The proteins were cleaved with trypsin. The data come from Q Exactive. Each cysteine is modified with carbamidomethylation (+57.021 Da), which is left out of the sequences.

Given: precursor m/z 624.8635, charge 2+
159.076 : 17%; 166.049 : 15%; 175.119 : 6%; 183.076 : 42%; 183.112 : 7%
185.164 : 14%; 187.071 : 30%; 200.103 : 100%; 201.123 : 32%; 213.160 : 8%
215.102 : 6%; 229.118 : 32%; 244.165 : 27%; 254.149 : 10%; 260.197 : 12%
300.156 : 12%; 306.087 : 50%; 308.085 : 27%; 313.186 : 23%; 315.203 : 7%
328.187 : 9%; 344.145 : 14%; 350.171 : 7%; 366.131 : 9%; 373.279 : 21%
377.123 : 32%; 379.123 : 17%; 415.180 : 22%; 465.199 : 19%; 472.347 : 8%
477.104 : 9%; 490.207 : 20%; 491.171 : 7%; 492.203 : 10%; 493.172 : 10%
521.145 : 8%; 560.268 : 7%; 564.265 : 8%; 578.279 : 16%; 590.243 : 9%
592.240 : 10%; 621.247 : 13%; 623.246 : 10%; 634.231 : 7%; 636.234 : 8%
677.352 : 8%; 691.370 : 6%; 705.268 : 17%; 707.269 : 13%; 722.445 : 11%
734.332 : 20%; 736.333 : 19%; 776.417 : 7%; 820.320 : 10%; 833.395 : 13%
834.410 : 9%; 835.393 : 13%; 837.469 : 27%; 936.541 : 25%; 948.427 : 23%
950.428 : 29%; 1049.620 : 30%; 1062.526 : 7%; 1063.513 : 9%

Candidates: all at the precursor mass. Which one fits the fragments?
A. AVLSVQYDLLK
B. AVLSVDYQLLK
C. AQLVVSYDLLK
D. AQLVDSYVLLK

D
Ion matches (b and y): 2 for A, 2 for B, 7 for C and 9 for D.

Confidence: firm, 99%
Assigned peaks:
183.076	b2-NH3
200.103	b2
260.197	y2
313.186	b3
328.187	internal LVD
350.171	internal SYV
366.131	internal DSY
373.279	y3
465.199	internal VDSY
472.347	y4
722.445	y6
837.469	y7
936.541	y8
1049.620	y9